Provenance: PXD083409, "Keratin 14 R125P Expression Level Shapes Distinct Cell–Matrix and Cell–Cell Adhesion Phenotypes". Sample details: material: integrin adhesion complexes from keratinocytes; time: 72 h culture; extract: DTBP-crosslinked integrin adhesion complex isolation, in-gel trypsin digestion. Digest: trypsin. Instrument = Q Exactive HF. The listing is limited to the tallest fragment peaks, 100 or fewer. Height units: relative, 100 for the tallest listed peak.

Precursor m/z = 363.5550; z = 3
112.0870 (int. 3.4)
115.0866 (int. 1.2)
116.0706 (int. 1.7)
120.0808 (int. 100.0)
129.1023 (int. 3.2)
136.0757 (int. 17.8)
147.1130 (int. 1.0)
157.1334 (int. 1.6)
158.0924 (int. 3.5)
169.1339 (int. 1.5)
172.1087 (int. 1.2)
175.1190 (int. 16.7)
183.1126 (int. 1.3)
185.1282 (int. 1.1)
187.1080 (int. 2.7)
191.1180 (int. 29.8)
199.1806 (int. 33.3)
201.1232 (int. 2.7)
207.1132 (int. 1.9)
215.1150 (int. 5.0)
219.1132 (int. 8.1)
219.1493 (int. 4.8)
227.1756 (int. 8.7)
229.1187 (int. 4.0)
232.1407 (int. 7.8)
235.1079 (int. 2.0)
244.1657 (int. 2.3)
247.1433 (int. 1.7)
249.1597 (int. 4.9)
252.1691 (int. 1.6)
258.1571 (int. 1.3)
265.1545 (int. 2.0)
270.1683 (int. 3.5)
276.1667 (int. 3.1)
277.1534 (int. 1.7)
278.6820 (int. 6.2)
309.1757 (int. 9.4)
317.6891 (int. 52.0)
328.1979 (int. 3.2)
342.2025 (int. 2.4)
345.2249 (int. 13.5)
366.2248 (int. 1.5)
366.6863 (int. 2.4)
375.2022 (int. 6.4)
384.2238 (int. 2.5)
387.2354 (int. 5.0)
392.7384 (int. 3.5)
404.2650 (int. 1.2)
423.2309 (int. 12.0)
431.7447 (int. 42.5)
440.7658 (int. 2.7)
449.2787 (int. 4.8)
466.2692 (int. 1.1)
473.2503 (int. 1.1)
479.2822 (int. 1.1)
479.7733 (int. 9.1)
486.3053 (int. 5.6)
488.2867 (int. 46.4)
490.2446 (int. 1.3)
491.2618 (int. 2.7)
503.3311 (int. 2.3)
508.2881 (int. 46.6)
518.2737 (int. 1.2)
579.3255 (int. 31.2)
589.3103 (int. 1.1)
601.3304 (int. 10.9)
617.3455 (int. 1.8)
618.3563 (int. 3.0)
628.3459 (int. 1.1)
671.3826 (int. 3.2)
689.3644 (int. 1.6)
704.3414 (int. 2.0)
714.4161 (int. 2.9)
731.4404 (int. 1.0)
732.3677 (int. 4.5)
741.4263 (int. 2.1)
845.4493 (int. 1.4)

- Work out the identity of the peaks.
  m/z 175.12: y1
m/z 731.44: y6
m/z 366.22: y6²⁺
m/z 431.74: y7²⁺
m/z 488.29: y8²⁺
m/z 227.18: b2
m/z 158.09: y1-NH3
m/z 714.42: y6-NH3
m/z 845.45: y7-NH3
m/z 423.23: y7-NH3²⁺
m/z 479.28: y8-H2O²⁺
m/z 479.77: y8-NH3²⁺
m/z 199.18: a2
m/z 112.09: imm R-NH3

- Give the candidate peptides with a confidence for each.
  #1 LLMKVTDLR | highly likely

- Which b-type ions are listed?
  b2.

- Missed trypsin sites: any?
  Total missed: 1 (after K4).

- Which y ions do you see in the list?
  y1, y6, y7 and y8.

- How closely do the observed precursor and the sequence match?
  The deviation from the calculated m/z of 363.5547 is +0.8 ppm.